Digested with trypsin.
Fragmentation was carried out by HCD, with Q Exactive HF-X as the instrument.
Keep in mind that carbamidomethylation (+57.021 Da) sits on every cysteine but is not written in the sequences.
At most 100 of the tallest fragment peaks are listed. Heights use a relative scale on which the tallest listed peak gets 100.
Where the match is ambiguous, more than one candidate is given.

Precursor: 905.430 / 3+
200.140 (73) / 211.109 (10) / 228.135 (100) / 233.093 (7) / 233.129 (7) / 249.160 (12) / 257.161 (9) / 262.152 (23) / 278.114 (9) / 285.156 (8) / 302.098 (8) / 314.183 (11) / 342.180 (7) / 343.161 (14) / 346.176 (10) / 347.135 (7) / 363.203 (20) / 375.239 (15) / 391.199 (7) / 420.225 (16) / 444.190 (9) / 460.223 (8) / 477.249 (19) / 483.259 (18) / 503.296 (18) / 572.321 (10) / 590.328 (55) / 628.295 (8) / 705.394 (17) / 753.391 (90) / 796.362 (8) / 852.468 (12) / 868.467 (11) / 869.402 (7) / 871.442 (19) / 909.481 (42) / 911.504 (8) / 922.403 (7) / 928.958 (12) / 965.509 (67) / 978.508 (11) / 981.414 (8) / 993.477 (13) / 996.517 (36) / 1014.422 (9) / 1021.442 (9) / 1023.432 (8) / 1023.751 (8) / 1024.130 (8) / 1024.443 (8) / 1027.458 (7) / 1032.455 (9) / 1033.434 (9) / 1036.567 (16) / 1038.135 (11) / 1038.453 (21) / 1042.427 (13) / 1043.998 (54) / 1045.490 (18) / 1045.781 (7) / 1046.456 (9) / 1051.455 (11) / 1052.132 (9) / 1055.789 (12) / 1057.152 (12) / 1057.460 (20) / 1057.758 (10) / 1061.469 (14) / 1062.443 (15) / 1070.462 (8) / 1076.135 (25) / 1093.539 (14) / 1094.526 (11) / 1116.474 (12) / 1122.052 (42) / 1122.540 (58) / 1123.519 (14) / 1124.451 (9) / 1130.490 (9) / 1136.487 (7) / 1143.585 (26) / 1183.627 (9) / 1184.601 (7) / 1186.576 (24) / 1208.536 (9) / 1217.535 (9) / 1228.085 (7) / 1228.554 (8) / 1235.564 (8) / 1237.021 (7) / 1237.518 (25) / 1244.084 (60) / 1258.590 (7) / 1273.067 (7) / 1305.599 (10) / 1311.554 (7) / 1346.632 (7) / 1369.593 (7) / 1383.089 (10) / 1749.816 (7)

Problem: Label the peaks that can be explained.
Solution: {"705.39": "y7", "868.47": "y8 +Y", "965.51": "y9 +P", "483.26": "y9^2+", "1036.57": "y10 +A", "1183.63": "y11 +F", "871.44": "y16^2+", "928.96": "y17^2+ +D", "993.48": "y18^2+ +E", "1044.00": "y19^2+ +T", "1093.54": "y20^2+ +V", "1122.05": "y21^2+ +G", "1186.58": "y22^2+ +E", "1244.08": "y23^2+ +D", "228.14": "b2 +NL", "343.16": "b3 +D", "628.30": "b6 +EGV", "1749.82": "b16", "1235.56": "y23-17^2+", "211.11": "b2-17", "200.14": "a2", "302.10": "int DEG"}

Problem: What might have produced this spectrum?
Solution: NLDEGVTEDAMREAFAPYGTITSAR
Probability correct: 99%

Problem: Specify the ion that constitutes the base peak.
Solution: The m/z 228.135 peak is b2, meaning the first 2 residues (NL), charge 1+.

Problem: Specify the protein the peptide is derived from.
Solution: Polyadenylate-binding protein (PABP, D8LTD5), residues 346 to 370.

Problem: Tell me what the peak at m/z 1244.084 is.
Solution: The peak at m/z 1244.084 is y23^2+: the last 23 residues (DEGVTEDAMREAFAPYGTITSAR), charge 2+.

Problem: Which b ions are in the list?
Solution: b2, b3, b6 and b16.